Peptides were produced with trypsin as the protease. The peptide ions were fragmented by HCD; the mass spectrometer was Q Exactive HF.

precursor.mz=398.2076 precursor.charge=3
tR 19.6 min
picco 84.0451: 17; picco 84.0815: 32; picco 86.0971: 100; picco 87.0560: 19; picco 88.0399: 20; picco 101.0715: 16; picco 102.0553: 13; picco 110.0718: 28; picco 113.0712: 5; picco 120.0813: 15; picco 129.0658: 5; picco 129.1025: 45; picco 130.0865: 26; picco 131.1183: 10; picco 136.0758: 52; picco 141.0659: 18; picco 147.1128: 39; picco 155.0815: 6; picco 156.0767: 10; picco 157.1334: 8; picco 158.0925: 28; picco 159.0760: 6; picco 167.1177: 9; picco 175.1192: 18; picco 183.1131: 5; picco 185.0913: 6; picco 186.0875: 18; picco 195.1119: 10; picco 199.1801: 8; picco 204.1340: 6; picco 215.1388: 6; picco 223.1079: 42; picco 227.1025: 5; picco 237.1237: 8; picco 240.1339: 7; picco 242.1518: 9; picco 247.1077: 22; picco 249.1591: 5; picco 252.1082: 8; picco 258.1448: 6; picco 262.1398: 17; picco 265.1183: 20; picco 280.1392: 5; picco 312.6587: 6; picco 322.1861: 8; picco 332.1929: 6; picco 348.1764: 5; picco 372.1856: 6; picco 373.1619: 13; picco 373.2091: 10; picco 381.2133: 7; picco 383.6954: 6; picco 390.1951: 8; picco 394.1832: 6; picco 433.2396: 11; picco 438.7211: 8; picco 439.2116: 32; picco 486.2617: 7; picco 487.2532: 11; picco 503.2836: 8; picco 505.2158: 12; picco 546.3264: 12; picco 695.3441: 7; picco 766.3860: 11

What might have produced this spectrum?
#1 NALQAAHNPEK [secure]

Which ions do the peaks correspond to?
imm E-H2O = 84.0451, imm K-NH3 = 84.0815, imm L/I = 86.0971, a1 = 87.0560, imm Q = 101.0715, imm E = 102.0553, imm H = 110.0718, y1-H2O = 129.1025, y1-NH3 = 130.0865, y1 = 147.1128, a2 = 158.0925, b2 = 186.0875, y2-H2O = 258.1448, AAH internal = 280.1392, y5++ = 312.6587, y6++ = 348.1764, y3 = 373.2091, y7++ = 383.6954, AAHN internal = 394.1832, y8-H2O++ = 438.7211, y8-NH3++ = 439.2116, y4 = 487.2532, y6 = 695.3441, y7 = 766.3860